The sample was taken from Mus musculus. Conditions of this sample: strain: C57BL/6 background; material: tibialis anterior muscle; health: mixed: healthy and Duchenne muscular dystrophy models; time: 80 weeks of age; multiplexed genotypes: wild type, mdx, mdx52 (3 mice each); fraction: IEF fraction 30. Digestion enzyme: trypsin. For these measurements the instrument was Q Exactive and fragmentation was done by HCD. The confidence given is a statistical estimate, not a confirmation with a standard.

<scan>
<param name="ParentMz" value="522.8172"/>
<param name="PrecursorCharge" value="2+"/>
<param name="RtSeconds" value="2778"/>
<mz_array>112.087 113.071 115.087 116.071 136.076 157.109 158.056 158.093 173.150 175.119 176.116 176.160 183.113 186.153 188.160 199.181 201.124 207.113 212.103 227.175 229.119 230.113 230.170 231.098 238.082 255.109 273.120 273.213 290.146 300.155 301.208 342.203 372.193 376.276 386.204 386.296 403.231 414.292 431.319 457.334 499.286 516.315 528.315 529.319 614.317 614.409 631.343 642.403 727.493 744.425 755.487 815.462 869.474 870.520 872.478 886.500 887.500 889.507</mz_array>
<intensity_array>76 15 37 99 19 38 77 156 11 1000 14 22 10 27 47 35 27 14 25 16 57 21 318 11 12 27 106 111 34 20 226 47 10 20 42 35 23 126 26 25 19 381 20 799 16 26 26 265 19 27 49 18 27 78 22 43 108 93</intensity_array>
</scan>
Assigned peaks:
- immonium R-NH3, 112.087
- y1-H2O, 157.109
- y1-NH3, 158.093
- y1, 175.119
- int(IL-CO), 199.181
- int(ID-CO), 201.124
- int(IL), 227.175
- int(ID), 229.119
- tag ion, 230.170
- y2-NH3, 273.120
- a1, 273.213
- y2, 290.146
- b1, 301.208
- int(IDI), 342.203
- y3-NH3, 386.204
- a2, 386.296
- y3, 403.231
- b2, 414.292
- y4-NH3, 499.286
- y4, 516.315
- b3, 529.319
- y5-NH3, 614.317
- a4, 614.409
- y5, 631.343
- b4, 642.403
- a5, 727.493
- y6, 744.425
- b5, 755.487
- b6, 870.520
Sequences that fit:
* [TMT6plex]-AIDILDR - about even, 50%
* [TMT6plex]-ALDLLDR - about even, 50%